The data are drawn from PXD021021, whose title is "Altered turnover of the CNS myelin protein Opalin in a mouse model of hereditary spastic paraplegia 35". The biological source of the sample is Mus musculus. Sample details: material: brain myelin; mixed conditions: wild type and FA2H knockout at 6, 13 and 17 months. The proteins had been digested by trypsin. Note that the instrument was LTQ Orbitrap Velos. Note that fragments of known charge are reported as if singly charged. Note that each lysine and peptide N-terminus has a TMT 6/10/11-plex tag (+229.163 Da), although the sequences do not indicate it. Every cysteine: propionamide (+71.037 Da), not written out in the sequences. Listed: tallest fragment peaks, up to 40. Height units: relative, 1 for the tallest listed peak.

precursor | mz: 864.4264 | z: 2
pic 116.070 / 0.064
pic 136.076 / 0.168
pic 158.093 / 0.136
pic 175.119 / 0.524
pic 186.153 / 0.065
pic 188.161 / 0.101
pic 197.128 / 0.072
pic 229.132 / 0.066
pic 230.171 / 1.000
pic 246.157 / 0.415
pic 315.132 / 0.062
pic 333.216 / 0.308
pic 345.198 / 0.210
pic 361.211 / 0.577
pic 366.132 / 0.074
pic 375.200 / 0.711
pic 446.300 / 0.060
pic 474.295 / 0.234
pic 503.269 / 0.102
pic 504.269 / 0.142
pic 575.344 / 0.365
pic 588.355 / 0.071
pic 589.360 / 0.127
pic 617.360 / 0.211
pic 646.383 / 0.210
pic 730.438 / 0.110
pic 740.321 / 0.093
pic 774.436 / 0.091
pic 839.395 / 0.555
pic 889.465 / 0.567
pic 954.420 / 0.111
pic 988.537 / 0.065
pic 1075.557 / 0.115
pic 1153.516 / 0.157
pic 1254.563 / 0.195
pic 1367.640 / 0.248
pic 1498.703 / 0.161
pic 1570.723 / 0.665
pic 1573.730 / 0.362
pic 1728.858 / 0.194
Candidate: MLTAQDVSYDEAR [99%]
Formula: C70[13C]4H119N18[15N]O26S | Mass error: -1.0 ppm | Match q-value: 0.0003
Fragment ions: 136.076 (imm Y) | 158.093 (y1-NH3) | 175.119 (y1) | 229.132 (y2-NH3) | 230.171 (whole tag) | 246.157 (y2) | 315.132 (int(AQD)) | 333.216 (a1) | 361.211 (b1) | 366.132 (int(SYD)) | 375.200 (y3) | 446.300 (a2) | 474.295 (b2) | 575.344 (b3) | 646.383 (b4) | 740.321 (y6) | 774.436 (b5) | 839.395 (y7) | 889.465 (b6) | 954.420 (y8) | 988.537 (b7) | 1075.557 (b8) | 1153.516 (y10) | 1254.563 (y11) | 1367.640 (y12)